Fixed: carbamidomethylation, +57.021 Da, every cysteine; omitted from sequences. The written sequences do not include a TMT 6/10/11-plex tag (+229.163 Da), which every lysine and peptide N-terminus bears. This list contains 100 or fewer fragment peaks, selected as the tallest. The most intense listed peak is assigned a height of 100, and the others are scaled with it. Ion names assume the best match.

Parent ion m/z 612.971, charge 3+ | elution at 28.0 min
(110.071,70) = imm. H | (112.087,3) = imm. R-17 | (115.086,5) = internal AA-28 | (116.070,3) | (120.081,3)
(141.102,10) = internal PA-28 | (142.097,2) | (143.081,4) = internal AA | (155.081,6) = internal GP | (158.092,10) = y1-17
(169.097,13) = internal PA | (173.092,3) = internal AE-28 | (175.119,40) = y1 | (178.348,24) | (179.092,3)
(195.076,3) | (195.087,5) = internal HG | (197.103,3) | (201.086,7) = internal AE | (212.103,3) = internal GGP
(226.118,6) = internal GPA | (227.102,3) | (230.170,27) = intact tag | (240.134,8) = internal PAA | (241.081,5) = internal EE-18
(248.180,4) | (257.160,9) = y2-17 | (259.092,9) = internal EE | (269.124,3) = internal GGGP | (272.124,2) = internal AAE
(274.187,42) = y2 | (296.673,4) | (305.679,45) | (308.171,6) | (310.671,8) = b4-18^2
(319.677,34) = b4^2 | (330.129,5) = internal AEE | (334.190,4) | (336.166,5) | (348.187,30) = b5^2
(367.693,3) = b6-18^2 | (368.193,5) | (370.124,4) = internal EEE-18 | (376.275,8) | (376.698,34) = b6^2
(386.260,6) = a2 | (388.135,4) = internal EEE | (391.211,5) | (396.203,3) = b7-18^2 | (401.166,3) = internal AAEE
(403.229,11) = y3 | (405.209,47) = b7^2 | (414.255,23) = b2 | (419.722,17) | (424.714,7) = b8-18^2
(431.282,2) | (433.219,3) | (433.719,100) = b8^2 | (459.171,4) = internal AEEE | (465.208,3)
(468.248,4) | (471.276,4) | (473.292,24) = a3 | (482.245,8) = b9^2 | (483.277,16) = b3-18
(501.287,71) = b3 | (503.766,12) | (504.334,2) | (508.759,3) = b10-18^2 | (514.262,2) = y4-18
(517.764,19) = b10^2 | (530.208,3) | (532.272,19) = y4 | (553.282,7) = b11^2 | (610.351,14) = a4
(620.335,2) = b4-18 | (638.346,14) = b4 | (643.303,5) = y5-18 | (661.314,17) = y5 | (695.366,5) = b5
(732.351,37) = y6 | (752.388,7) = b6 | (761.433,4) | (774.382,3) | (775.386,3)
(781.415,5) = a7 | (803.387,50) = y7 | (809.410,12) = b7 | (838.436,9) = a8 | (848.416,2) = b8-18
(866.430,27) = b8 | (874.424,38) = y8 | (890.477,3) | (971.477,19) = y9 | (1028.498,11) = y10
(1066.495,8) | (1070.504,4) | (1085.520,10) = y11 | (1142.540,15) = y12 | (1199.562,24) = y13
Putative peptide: PSSHGGGGPAAAEEEVR, probability 99%
Modified residues: only the fixed ones
Explained intensity: 84%
Bond coverage: 15 of 16
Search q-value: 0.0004
Taxon: Homo sapiens
Observed mass: 1835.891 Da
Residues whose order the peaks leave open: P1-S2

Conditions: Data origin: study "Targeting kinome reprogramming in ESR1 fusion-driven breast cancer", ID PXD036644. Species in the dataset: Homo sapiens and Mus musculus. Cryo-pulverized tumors lysed in 8M urea, LysC/trypsin digested, TMT11 labelled, high-pH RP fractionated (96 to 25 fractions); Fe-NTA phosphopeptide enrichment; Easy-nLC 1200 with Orbitrap Fusion Lumos, HCD. Experimental condition: material: patient-derived xenograft tumor; clinical group: ER-positive breast cancer; fraction: 05. The peptides result from digestion with trypsin. Peptide fragmentation: HCD.